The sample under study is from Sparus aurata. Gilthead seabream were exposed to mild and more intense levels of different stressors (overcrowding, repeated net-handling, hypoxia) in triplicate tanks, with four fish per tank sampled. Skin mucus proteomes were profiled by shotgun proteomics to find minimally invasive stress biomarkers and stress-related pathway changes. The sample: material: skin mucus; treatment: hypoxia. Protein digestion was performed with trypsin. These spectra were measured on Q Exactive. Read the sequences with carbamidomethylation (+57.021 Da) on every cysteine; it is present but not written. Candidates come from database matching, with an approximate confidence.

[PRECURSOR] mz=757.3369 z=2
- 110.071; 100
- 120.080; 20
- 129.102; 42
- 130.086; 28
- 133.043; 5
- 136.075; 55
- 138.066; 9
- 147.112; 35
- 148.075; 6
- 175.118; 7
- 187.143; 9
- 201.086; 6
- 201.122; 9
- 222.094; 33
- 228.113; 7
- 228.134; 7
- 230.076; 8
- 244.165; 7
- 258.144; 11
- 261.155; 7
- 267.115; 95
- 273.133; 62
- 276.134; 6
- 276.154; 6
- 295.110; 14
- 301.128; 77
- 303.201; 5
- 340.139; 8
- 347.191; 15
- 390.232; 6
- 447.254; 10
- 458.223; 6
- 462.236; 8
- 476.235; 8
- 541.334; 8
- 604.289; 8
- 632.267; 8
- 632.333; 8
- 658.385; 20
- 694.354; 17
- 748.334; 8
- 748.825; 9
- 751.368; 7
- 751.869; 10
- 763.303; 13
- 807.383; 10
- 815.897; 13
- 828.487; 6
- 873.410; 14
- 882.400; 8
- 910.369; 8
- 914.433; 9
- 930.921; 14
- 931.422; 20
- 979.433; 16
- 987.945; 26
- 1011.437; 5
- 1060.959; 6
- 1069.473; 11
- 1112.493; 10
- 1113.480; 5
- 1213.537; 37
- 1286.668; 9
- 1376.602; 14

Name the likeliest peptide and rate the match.
HYTTEMFQEAEK 99%

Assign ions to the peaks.
110.071 (H immonium), 301.128 (b2), 273.133 (a2), 136.075 (Y immonium), 129.102 (y1-H2O), 1213.537 (y10), 147.112 (y1), 130.086 (y1-NH3), 120.080 (F immonium), 347.191 (y3), 1376.602 (y11), 763.303 (b6), 258.144 (y2-H2O), 1112.493 (y9), 748.825 (parent-NH3(2+)), 476.235 (y4), 882.400 (y7), 632.267 (b5), 748.334 (parent-H2O(2+)), 910.369 (b7), 604.289 (y5), 751.368 (y6), 276.134 (FQ internal), 458.223 (y4-H2O), 201.086 (EA internal), 276.154 (y2), 1011.437 (y8)
Another precursor seems to contribute: MYNDDQDSFVRHEANGSGVK [z=3] - 295.110 (b2), 303.201 (y3), 390.232 (y4), 447.254 (y5), 632.333 (y7)